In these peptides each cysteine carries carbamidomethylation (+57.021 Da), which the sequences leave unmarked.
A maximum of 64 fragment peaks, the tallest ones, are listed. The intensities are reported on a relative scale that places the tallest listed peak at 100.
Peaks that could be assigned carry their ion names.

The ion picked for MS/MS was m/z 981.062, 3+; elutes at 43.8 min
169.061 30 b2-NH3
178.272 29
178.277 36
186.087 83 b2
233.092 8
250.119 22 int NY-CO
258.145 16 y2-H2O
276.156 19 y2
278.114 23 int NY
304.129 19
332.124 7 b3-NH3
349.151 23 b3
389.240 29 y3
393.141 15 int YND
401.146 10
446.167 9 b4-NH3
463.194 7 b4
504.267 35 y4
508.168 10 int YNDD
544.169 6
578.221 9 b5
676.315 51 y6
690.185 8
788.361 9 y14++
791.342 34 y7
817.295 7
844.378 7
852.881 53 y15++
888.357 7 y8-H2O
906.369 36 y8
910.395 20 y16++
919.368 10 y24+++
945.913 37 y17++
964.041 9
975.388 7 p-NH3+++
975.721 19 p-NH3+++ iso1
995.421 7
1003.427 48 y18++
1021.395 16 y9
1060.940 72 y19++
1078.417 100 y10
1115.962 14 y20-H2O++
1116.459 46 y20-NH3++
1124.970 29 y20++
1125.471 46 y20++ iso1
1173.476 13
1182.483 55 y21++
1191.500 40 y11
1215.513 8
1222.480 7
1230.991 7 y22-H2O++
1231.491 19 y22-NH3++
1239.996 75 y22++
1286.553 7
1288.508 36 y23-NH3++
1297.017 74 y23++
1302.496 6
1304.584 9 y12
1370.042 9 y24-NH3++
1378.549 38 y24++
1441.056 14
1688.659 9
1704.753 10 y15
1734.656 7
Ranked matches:
* ANYNDDQDDADERDLLGDDDGDDLEK	0.99
Calculated mass: 2940.1653 Da | Cleavages seen: 21 of 25 | Precursor neutral mass: 2940.164 Da | Termini: one end was not made by the enzyme | Order taken from the database: A1-N2, R13-D14, G21-D22, E25-K26

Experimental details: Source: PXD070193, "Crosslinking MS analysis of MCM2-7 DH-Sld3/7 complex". The sample analysed here came from Saccharomyces cerevisiae. Crosslinking mass spectrometry was used to check the 3D organisation of the phosphorylated MCM2-7 double hexamer bound to Sld3-Sld7, especially the flexible Sld3/7 regions, in support of cryo-EM models. A single BS3-crosslinked preparation was digested and fractionated by size exclusion chromatography, and each fraction was analysed by LC-MS/MS, with some fractions injected twice. Sample details: run type: fraction series; material: purified MCM2-7 double hexamer-Sld3/Sld7 protein complex; treatment: BS3 crosslinking; dose: 5 mM BS3; extract: tryptic peptides, size exclusion enriched crosslinked peptides; fraction: SEC fraction 8. The proteins were cleaved with trypsin. Recorded on Orbitrap Fusion Lumos.